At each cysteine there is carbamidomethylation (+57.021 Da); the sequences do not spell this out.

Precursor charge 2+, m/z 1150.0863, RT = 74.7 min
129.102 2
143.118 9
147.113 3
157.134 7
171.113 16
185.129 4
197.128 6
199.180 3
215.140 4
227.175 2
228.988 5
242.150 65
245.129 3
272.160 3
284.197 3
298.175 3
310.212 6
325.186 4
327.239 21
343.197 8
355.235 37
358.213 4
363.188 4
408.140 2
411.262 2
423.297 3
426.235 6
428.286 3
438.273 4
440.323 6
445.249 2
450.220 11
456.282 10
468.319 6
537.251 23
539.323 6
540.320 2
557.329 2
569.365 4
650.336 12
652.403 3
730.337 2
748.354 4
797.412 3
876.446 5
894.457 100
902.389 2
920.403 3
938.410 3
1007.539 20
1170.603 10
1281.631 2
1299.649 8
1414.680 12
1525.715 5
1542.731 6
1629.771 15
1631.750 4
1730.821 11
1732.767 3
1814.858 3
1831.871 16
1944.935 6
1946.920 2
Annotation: 147.113 y1 | 363.188 y3 | 450.220 y4 | 537.251 y5 | 650.336 y6 | 797.412 y7 | 894.457 y8 | 1007.539 y9 | 1170.603 y10 | 1299.649 y11 | 1414.680 y12 | 1542.731 y13 | 1629.771 y14 | 1730.821 y15 | 1831.871 y16 | 1944.935 y17 | 171.113 b2 | 242.150 b3 | 355.235 b4 | 468.319 b5 | 569.365 b6 | 129.102 y1-H2O | 876.446 y8-H2O | 1281.631 y11-H2O | 1525.715 y13-NH3 | 652.403 b7-H2O | 143.118 a2 | 327.239 a4 | 440.323 a5 | 157.134 int(LA-CO) | 185.129 int(LA) | 197.128 int(IT-H2O) | 199.180 int(II-CO) | 215.140 int(IT) | 227.175 int(II) | 245.129 int(PF) | 358.213 int(LPF) | 408.140 int(DEY)
Peptide matches: {"GLAIITTSQDEYLPFLSSSEK": "99%"}
Mass error: -2.2 ppm
Bond coverage: 18 of 20
Order not shown by the fragments: G1-L2, S19-E20

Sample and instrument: Sample conditions: organism: Metallosphaera javensis; material: whole cells; treatment: none (host monoculture). The sample was digested using trypsin. Which instrument and fragmentation? Orbitrap Exploris 480 and HCD.